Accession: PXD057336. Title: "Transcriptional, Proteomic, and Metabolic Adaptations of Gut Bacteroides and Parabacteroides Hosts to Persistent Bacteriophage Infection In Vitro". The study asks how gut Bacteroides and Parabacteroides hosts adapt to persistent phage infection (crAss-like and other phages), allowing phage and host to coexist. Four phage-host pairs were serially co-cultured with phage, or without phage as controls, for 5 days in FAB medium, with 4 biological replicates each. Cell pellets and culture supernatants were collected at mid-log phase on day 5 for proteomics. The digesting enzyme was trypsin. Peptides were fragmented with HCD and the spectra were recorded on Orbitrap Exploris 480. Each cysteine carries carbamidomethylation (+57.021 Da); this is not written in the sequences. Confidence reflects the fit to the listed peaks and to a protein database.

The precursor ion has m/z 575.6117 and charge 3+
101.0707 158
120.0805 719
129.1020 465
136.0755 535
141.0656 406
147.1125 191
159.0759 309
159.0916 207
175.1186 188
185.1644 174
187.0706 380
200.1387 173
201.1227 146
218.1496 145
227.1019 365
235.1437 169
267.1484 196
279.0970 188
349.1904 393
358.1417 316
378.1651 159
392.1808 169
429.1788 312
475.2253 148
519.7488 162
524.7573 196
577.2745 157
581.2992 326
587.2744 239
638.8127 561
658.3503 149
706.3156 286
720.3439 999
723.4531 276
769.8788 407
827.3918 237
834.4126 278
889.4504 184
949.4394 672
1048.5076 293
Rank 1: ADVYDLVDKEECLR
Estimated confidence: very high
Not ruled out: none in contention
Modified residues: only the fixed ones
Chemical formula: C73H117N19O27S
Calculated mass: 1723.8087 Da
Share of listed intensity explained: 54%
Backbone bonds with an ion: 11 of 13
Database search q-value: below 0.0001
Residues whose order the peaks leave open: E11-L13
Identified fragments:
mz,ion
136.0755,imm. Y
159.0759,a2
175.1186,y1
187.0706,b2
279.0970,internal YD
378.1651,internal DVY
392.1808,internal YDL
475.2253,y7²⁺
524.7573,y8²⁺
577.2745,y4
581.2992,y9²⁺
638.8127,y10²⁺
706.3156,y5
720.3439,y11²⁺
769.8788,y12²⁺
827.3918,y13²⁺
834.4126,y6
949.4394,y7
1048.5076,y8